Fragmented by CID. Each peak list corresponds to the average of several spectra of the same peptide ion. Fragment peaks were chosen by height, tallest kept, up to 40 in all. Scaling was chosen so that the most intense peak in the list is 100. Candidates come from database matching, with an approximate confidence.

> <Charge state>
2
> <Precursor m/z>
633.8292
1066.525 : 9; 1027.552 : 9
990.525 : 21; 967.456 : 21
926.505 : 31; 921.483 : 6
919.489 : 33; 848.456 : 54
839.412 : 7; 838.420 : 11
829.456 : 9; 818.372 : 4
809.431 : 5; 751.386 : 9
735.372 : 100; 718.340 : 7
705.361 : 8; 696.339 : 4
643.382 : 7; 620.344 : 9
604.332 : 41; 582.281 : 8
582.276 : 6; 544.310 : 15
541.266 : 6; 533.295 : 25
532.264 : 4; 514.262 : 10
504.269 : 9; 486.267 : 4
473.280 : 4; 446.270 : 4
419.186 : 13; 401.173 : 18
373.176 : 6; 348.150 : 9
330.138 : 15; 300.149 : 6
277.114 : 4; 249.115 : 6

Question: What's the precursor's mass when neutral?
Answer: Using (m/z − 1.00728) × 2, the mass is 1265.644 Da.

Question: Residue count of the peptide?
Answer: The peptide has 12 residues.

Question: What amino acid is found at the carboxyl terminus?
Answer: Residue: arginine (R).

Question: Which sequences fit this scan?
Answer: {"EFAAIMASGTLR": "99%"}

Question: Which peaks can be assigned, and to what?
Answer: 735.37 y7, 848.46 y8, 604.33 y6, 919.49 y9, 533.30 y5, 990.53 y10, 401.17 b4-H2O, 330.14 b3-H2O, 419.19 b4, 514.26 b5-H2O, 348.15 b3, 504.27 a5, 718.34 y7-NH3, 532.26 b5, 277.11 b2, 446.27 y4

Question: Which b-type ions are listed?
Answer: b2, b3, b4 and b5.

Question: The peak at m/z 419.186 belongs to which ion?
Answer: mz=419.186; ion=b4; description=the first 4 residues (EFAA), charge 1+